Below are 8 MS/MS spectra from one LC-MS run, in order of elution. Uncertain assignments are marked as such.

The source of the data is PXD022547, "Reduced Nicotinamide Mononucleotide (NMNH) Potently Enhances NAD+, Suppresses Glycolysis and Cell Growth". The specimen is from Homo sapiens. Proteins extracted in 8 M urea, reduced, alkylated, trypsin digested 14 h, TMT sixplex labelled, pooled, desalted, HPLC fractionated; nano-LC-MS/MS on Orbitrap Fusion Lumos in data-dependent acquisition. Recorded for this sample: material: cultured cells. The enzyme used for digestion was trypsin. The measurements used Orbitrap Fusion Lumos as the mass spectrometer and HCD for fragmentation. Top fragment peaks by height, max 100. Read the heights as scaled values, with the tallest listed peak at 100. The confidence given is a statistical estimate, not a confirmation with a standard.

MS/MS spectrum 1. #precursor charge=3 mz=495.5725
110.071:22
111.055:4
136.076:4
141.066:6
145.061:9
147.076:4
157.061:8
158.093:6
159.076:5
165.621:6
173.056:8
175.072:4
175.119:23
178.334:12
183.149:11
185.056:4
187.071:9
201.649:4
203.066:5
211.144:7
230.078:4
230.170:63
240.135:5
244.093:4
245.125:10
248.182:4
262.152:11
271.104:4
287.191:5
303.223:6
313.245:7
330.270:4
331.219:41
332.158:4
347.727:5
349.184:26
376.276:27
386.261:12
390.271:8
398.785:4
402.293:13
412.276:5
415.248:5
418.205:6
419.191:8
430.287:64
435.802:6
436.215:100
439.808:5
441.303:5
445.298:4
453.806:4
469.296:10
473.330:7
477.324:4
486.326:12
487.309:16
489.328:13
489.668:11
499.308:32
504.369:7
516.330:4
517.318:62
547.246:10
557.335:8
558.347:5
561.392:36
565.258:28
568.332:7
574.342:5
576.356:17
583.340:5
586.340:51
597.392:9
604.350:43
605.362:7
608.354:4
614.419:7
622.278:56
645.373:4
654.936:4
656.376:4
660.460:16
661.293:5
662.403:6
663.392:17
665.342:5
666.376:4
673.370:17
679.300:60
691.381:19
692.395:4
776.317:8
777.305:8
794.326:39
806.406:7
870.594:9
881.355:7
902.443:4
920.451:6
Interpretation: [TMT6plex]-TVSSSN[Deamidated]GGESSSR 99%
Measured neutral mass: 1483.696 Da
Assigned peaks: 175.119 [y1]; 262.152 [y2]; 349.184 [y3]; 436.215 [y4]; 565.258 [y5]; 622.278 [y6]; 679.300 [y7]; 794.326 [y8]; 881.355 [y9]; 331.219 [b1]; 430.287 [b2]; 517.318 [b3]; 604.350 [b4]; 691.381 [b5]; 806.406 [b6]; 920.451 [b8]; 158.093 [y1-NH3]; 245.125 [y2-NH3]; 332.158 [y3-NH3]; 418.205 [y4-H2O]; 419.191 [y4-NH3]; 547.246 [y5-H2O]; 661.293 [y7-H2O]; 776.317 [y8-H2O]; 777.305 [y8-NH3]; 412.276 [b2-H2O]; 499.308 [b3-H2O]; 586.340 [b4-H2O]; 673.370 [b5-H2O]; 902.443 [b8-H2O]; 303.223 [a1]; 402.293 [a2]; 489.328 [a3]; 576.356 [a4]; 663.392 [a5]; 145.061 [int N[Deamidated]G-CO]; 147.076 [int SS-CO]; 157.061 [int SS-H2O]; 159.076 [int GE-CO]; 173.056 [int N[Deamidated]G]; 175.072 [int SS]; 185.056 [int SN[Deamidated]-H2O]; 187.071 [int GE]; 203.066 [int SN[Deamidated]]; 230.078 [int N[Deamidated]GG]; 244.093 [int GGE]; 230.170 [whole tag]

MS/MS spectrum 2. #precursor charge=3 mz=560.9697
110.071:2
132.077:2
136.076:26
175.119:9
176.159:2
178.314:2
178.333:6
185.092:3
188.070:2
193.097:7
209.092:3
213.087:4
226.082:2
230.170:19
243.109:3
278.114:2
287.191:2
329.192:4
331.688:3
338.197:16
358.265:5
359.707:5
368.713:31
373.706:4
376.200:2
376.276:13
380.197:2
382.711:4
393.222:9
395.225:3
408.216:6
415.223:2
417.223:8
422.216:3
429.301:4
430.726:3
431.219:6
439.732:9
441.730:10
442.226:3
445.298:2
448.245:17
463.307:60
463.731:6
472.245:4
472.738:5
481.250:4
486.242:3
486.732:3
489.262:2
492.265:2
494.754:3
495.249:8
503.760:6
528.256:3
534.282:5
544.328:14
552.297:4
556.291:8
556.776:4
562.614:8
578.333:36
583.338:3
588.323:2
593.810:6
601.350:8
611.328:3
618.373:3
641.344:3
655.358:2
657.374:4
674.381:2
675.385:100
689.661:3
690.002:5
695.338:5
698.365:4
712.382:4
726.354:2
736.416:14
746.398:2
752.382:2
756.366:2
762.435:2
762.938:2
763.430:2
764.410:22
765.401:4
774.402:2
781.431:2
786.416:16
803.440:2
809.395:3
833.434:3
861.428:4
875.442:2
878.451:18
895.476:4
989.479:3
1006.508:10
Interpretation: [TMT6plex]-KADGYNQPDSK[TMT6plex] 70%; else K[TMT6plex]ADGYNQPDSK[TMT6plex] 30%
Localization is not certain.
Measured neutral mass: 1679.887 Da
Assigned peaks under the best match: 376.276 [y1]; 463.307 [y2]; 578.333 [y3]; 675.385 [y4]; 338.197 [y4^2+]; 803.440 [y5]; 358.265 [b1]; 429.301 [b2]; 544.328 [b3]; 601.350 [b4]; 764.410 [b5]; 382.711 [b5^2+]; 878.451 [b6]; 439.732 [b6^2+]; 1006.508 [b7]; 503.760 [b7^2+]; 445.298 [y2-H2O]; 657.374 [y4-H2O]; 329.192 [y4-H2O^2+]; 786.416 [y5-NH3]; 393.222 [y5-H2O^2+]; 583.338 [b4-H2O]; 746.398 [b5-H2O]; 373.706 [b5-H2O^2+]; 861.428 [b6-NH3]; 430.726 [b6-H2O^2+]; 431.219 [b6-NH3^2+]; 989.479 [b7-NH3]; 494.754 [b7-H2O^2+]; 495.249 [b7-NH3^2+]; 736.416 [a5]; 185.092 [int PD-CO]; 213.087 [int PD]; 243.109 [int NQ]; 278.114 [int YN]; 136.076 [imm. Y]; 230.170 [whole tag]

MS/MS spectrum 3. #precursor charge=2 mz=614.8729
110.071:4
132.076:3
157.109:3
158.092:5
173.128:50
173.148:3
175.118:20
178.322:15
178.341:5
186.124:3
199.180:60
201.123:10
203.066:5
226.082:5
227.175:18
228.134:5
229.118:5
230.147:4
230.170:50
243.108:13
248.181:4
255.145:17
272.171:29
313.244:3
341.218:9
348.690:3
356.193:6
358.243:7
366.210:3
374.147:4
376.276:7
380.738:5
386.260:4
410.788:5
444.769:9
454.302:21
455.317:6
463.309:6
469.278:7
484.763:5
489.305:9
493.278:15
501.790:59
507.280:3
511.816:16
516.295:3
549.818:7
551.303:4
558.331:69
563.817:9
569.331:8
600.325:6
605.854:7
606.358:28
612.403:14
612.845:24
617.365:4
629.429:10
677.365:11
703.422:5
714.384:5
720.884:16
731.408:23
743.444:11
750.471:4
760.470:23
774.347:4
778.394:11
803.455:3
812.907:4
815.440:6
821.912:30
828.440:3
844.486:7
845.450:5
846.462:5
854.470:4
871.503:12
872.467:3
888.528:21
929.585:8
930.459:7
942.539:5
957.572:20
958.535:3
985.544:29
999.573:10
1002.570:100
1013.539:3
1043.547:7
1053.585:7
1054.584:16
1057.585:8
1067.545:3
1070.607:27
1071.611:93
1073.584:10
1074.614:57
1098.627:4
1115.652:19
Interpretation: IINQMK[TMT6plex]PR 99%
Measured neutral mass: 1227.731 Da
Assigned peaks: 175.118 [y1]; 272.171 [y2]; 629.429 [y3]; 760.470 [y4]; 380.738 [y4^2+]; 888.528 [y5]; 444.769 [y5^2+]; 1002.570 [y6]; 501.790 [y6^2+]; 1115.652 [y7]; 558.331 [y7^2+]; 227.175 [b2]; 341.218 [b3]; 469.278 [b4]; 957.572 [b6]; 157.109 [y1-H2O]; 158.092 [y1-NH3]; 255.145 [y2-NH3]; 612.403 [y3-NH3]; 743.444 [y4-NH3]; 871.503 [y5-NH3]; 985.544 [y6-NH3]; 493.278 [y6-NH3^2+]; 1098.627 [y7-NH3]; 549.818 [y7-NH3^2+]; 199.180 [a2]; 929.585 [a6]; 606.358 [precursor-NH3^2+]; 228.134 [int IN]; 243.108 [int NQ]; 356.193 [int INQ]; 374.147 [int NQM]; 455.317 [int K[TMT6plex]P]; 489.305 [int MK[TMT6plex]]; 617.365 [int QMK[TMT6plex]]; 731.408 [int NQMK[TMT6plex]]; 230.170 [whole tag]

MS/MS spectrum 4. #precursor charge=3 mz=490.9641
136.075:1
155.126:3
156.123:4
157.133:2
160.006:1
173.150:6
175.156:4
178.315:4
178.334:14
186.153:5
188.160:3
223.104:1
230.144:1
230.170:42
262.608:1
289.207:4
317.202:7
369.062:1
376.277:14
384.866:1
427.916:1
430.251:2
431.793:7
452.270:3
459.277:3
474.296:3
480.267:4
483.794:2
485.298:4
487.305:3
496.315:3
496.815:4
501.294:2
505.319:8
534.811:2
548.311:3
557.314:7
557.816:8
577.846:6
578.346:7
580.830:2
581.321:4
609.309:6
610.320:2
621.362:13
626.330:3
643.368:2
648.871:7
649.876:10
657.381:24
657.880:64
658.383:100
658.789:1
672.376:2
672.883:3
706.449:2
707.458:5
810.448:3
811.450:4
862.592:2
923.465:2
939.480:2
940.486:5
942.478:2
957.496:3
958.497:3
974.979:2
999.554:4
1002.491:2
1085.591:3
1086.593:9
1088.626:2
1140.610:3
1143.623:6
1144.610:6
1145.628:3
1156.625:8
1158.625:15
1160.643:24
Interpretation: RDLSHK[TMT6plex]EK[TMT6plex] 40%; else other 60%
Measured neutral mass: 1469.870 Da
Assigned peaks: 376.277 [y1]; 505.319 [y2]; 862.592 [y3]; 431.793 [y3^2+]; 609.309 [b5]; 483.794 [b6^2+]; 548.311 [b7^2+]; 487.305 [y2-H2O]; 581.321 [a5]; 485.298 [precursor-NH3^3+]; 230.170 [whole tag]

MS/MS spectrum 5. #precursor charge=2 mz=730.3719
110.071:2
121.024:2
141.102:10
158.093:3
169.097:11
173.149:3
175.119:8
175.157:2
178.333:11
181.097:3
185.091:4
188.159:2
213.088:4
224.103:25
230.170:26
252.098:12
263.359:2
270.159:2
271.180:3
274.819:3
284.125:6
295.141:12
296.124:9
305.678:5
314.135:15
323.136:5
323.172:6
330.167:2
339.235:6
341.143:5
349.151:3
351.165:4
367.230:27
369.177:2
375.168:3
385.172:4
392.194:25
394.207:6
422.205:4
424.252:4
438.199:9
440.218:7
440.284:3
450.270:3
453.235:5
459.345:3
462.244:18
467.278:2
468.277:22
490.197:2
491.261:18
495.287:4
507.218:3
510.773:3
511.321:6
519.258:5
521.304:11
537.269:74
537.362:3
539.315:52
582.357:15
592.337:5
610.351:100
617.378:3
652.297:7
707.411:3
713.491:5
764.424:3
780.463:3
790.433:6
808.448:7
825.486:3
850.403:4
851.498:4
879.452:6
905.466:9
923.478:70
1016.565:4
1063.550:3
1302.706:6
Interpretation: [TMT6plex]-HTAAPTDPAD[Dehydrated]GPV 85%; else other 15%
Measured neutral mass: 1458.729 Da
Assigned peaks: 369.177 [y4]; 440.218 [y5]; 537.269 [y6]; 652.297 [y7]; 850.403 [y9]; 367.230 [b1]; 468.277 [b2]; 539.315 [b3]; 610.351 [b4]; 707.411 [b5]; 808.448 [b6]; 923.478 [b7]; 462.244 [b7^2+]; 510.773 [b8^2+]; 351.165 [y4-H2O]; 422.205 [y5-H2O]; 519.258 [y6-H2O]; 450.270 [b2-H2O]; 521.304 [b3-H2O]; 592.337 [b4-H2O]; 790.433 [b6-H2O]; 905.466 [b7-H2O]; 453.235 [b7-H2O^2+]; 339.235 [a1]; 440.284 [a2]; 511.321 [a3]; 582.357 [a4]; 780.463 [a6]; 141.102 [int AP-CO]; 169.097 [int AP]; 185.091 [int DP-CO]; 213.088 [int DP]; 252.098 [int D[Dehydrated]GP]; 284.125 [int DPA]; 296.124 [int PTD-H2O]; 314.135 [int PTD]; 323.136 [int PAD[Dehydrated]G]; 385.172 [int APTD]; 110.071 [imm. H]; 230.170 [whole tag]

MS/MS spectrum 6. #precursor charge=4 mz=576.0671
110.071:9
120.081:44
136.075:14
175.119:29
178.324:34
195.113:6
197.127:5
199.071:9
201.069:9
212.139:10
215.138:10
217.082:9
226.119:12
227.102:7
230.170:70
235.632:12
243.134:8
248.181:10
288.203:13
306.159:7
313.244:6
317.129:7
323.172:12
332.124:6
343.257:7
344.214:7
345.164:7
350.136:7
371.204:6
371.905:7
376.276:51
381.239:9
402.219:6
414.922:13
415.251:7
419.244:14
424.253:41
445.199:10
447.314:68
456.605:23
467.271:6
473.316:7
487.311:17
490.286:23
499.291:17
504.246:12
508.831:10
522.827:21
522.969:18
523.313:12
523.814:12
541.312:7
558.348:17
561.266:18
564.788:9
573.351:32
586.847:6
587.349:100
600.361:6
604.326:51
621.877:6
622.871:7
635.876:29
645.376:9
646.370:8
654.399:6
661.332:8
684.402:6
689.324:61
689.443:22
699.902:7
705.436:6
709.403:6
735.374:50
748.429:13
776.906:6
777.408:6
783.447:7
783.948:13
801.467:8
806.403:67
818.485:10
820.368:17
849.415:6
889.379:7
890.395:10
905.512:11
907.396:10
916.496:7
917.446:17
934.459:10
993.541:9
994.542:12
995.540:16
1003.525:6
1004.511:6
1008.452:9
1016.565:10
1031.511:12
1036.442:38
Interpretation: K[TMT6plex]EEK[TMT6plex]AEPPQAMNALMR 90%; else [TMT6plex]-KEEK[TMT6plex]AEPPQAMNALMR 5%
Localization is not certain.
Measured neutral mass: 2300.239 Da
Assigned peaks under the best match: 175.119 [y1]; 306.159 [y2]; 419.244 [y3]; 490.286 [y4]; 604.326 [y5]; 735.374 [y6]; 806.403 [y7]; 934.459 [y8]; 1031.511 [y9]; 564.788 [y10^2+]; 487.311 [b2]; 522.827 [b5^2+]; 587.349 [b6^2+]; 635.876 [b7^2+]; 424.253 [b7^3+]; 684.402 [b8^2+]; 456.605 [b8^3+]; 748.429 [b9^2+]; 499.291 [b9^3+]; 783.948 [b10^2+]; 522.969 [b10^3+]; 402.219 [y3-NH3]; 917.446 [y8-NH3]; 317.129 [int AMN]; 323.172 [int PPQ]; 558.348 [int EK[TMT6plex]A]; 230.170 [whole tag]

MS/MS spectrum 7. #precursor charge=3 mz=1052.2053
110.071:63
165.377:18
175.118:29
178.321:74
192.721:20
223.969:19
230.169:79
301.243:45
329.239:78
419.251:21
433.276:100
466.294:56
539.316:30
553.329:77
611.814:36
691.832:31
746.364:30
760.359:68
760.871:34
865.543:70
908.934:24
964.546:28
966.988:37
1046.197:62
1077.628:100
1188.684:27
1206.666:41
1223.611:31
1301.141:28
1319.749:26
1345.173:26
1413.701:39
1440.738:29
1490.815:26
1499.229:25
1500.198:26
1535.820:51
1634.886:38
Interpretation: [TMT6plex]-VHSPSGAVEEC[Carbamidomethyl]HVSELEPDK[TMT6plex]YAVR isolated at M+1 99%
Measured neutral mass: 3153.594 Da (M+1 peak)
Assigned peaks: 175.118 [y1]; 865.543 [y5]; 433.276 [y5^2+]; 1077.628 [y7]; 539.316 [y7^2+]; 1206.666 [y8]; 1319.749 [y9]; 1535.820 [y11]; 1634.886 [y12]; 1301.141 [y21^2+]; 329.239 [b1]; 466.294 [b2]; 553.329 [b3]; 964.546 [b8]; 611.814 [b10^2+]; 691.832 [b11^2+]; 760.359 [b12^2+]; 908.934 [b15-H2O^2+]; 301.243 [a1]; 1046.197 [precursor-NH3^3+]; 110.071 [imm. H]; 230.169 [whole tag]

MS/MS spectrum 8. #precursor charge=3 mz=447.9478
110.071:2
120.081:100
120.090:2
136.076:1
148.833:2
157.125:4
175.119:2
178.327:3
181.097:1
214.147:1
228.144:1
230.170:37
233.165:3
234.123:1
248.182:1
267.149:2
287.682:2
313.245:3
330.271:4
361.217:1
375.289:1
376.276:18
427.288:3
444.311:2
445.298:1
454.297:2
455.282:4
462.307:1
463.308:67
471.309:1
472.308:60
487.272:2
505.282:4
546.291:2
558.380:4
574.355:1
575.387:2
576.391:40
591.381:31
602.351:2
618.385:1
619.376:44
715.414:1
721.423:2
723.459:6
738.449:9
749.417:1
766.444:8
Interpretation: K[TMT6plex]NFFLSK[TMT6plex] 60%; else [TMT6plex]-KNFFLSK[TMT6plex] 25%; else other 15%
Localization is not certain.
Measured neutral mass: 1340.822 Da
Assigned peaks under the best match: 376.276 [y1]; 463.308 [y2]; 576.391 [y3]; 723.459 [y4]; 472.308 [b2]; 619.376 [b3]; 766.444 [b4]; 445.298 [y2-H2O]; 558.380 [y3-H2O]; 454.297 [b2-H2O]; 455.282 [b2-NH3]; 228.144 [b2-NH3^2+]; 602.351 [b3-NH3]; 749.417 [b4-NH3]; 330.271 [a1]; 444.311 [a2]; 591.381 [a3]; 738.449 [a4]; 120.081 [imm. F]; 230.170 [whole tag]